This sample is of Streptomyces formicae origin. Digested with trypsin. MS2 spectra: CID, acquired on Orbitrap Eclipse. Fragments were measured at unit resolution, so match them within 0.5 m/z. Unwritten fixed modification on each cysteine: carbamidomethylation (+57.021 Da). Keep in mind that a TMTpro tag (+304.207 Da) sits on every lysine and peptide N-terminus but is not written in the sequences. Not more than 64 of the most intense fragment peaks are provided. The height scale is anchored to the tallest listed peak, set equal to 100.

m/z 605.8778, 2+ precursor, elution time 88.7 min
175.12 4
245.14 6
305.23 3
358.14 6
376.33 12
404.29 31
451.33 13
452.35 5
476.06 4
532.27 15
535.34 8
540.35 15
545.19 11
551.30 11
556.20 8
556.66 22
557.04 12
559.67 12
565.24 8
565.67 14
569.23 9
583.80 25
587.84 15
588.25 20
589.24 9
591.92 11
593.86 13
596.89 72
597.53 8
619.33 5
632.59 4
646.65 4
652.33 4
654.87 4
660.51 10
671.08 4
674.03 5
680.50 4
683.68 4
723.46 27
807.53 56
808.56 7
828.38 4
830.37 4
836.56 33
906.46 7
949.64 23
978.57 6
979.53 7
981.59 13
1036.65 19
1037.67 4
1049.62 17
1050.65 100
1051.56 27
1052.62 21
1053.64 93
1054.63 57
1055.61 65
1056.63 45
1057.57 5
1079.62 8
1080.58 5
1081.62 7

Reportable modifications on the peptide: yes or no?
No, none to report.

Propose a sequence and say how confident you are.
VFTALLSR
Posterior probability: 99%

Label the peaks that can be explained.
{"175.12": "y1", "245.14": "y2-NH3", "358.14": "y3-NH3", "376.33": "a1", "404.29": "b1", "551.30": "b2", "596.89": "prec-H2O^2+", "652.33": "b3", "660.51": "y6", "723.46": "b4", "807.53": "y7", "836.56": "b5", "949.64": "b6", "1036.65": "b7", "1037.67": "b7 isotope"}

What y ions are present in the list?
y1, y6 and y7.